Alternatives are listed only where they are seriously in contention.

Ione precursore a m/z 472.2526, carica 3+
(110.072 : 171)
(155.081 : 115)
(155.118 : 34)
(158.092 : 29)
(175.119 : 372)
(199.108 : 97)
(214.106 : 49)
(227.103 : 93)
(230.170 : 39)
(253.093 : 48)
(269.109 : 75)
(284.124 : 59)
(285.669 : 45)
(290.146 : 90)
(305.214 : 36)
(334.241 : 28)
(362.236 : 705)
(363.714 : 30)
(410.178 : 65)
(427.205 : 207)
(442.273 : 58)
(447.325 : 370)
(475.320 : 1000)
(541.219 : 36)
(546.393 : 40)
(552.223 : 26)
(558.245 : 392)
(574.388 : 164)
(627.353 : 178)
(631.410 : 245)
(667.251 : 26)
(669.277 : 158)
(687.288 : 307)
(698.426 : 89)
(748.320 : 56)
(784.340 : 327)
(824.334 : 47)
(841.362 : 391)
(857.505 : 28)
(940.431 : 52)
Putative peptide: [+304.2071]-GIVGPEMHDR
Assignment confidence: 99%
Monoisotopic mass: 1413.7359 Da | Intensity explained: 91% | Backbone bonds with an ion: 9 of 9 | Order not shown by the fragments: none
Matched peaks: [(110.072, "imm(H)"), (155.081, "internal GP"), (158.092, "y(1)-NH3"), (175.119, "y(1)"), (199.108, "internal PE-CO"), (214.106, "y(3)++"), (227.103, "internal PE"), (253.093, "internal HD"), (269.109, "internal MH"), (284.124, "internal GPE"), (290.146, "y(2)"), (305.214, "cleaved tag"), (334.241, "a(1)"), (362.236, "b(1)"), (410.178, "y(3)-NH3"), (427.205, "y(3)"), (447.325, "a(2)"), (475.320, "b(2)"), (541.219, "y(4)-NH3"), (546.393, "a(3)"), (558.245, "y(4)"), (574.388, "b(3)"), (631.410, "b(4)"), (669.277, "y(5)-H2O"), (687.288, "y(5)"), (784.340, "y(6)"), (824.334, "y(7)-NH3"), (841.362, "y(7)"), (857.505, "b(6)"), (940.431, "y(8)")]

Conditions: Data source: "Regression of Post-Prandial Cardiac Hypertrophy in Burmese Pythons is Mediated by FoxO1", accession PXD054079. Species of origin: Python bivittatus. Sample details: material: heart ventricle tissue; mixed: pooled feeding timepoints (TMT multiplex). The digest was prepared with trypsin. Mass spectrometer used: Q Exactive HF-X. The software merged each recognised isotope cluster into one peak at charge 1.